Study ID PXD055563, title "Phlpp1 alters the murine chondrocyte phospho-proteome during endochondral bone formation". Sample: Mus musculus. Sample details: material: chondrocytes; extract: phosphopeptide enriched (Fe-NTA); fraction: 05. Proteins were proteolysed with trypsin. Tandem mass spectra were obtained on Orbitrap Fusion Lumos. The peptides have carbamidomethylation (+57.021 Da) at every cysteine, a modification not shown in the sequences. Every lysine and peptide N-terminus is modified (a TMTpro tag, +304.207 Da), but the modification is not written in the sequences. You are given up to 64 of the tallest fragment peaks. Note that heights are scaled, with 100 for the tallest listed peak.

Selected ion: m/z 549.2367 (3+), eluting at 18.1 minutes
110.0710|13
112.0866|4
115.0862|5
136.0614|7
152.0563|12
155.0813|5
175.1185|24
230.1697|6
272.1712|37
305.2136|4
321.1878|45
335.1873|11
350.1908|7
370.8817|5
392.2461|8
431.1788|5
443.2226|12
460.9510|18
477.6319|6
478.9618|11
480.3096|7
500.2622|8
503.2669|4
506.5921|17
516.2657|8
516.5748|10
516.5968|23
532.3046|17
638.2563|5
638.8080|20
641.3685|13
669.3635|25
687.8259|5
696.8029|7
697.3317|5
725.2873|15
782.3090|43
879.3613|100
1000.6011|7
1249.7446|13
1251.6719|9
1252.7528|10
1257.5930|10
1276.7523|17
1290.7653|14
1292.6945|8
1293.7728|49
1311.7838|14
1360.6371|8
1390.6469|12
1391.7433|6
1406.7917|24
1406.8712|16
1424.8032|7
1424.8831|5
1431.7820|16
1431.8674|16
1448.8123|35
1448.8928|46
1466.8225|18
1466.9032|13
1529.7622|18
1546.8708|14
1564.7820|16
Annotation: 175.1185 (y1+ +R), 638.2563 (y5+), 725.2873 (y6+ +S), 782.3090 (y7+ +G), 879.3613 (y8+ +P), 392.2461 (b1+ +S), 431.1788 (y8-H2O++), 532.3046 (b3-H3PO4+), 669.3635 (b4-H3PO4+), 335.1873 (b4-H3PO4++), 516.5748 (prec-H3PO4+++), 110.0710 (imm. H), 112.0866 (imm. R-NH3), 305.2136 (cleaved tag)
Sequence: SAS(+79.97)HPGSCSSER
Chance of being right: 98%
Monoisotopic mass: 1644.6888 Da; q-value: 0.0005; Protein match: Pleckstrin homology domain-containing family A member 3 (Plekha3, Q9ERS4); Taxon: Mus musculus; Precursor neutral mass: 1644.688 Da; Stretches of unproven order: A2-H4, C8-E11